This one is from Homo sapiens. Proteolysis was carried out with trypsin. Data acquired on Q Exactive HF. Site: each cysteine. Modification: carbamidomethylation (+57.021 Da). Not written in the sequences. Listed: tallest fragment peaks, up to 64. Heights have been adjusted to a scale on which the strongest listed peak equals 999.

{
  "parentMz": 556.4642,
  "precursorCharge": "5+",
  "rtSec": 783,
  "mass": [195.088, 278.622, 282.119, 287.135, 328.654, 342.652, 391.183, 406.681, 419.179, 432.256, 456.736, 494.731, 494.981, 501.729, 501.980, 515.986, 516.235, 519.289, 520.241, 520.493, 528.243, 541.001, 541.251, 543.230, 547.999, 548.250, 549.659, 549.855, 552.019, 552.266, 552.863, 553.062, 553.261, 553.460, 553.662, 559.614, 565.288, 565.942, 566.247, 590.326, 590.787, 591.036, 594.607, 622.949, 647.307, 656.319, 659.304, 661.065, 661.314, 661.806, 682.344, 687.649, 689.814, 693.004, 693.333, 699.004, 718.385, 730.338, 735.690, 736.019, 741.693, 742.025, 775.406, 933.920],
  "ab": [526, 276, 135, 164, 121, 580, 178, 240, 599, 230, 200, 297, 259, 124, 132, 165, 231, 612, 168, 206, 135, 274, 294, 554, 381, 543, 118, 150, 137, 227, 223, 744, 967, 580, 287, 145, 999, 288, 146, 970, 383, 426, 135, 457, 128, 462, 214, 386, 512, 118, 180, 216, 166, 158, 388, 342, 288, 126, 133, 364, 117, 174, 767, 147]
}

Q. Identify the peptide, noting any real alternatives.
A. HGSHHQQSADSSRHSGIGHGQASSAVR
P(correct): 99%

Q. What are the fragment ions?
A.
195.088: b2
278.622: b5²⁺
282.119: b3
287.135: int(QSA)
342.652: b6²⁺
391.183: a4
406.681: b7²⁺
419.179: b4
432.256: y4
456.736: y9²⁺
519.289: y5
543.230: b10²⁺
552.863: parent-H2O⁵⁺
553.062: parent-NH3⁵⁺
553.261: parent-NH3⁵⁺ isotope
553.460: parent-NH3⁵⁺ 2nd isotope
553.662: parent-NH3⁵⁺ 3rd isotope
565.288: y17³⁺
566.247: b16³⁺
590.326: y6
622.949: b18³⁺
656.319: y20³⁺
682.344: y14²⁺
687.649: b20³⁺
699.004: y21³⁺
718.385: y7
741.693: y22³⁺
742.025: y22³⁺ isotope
775.406: y8
933.920: b18²⁺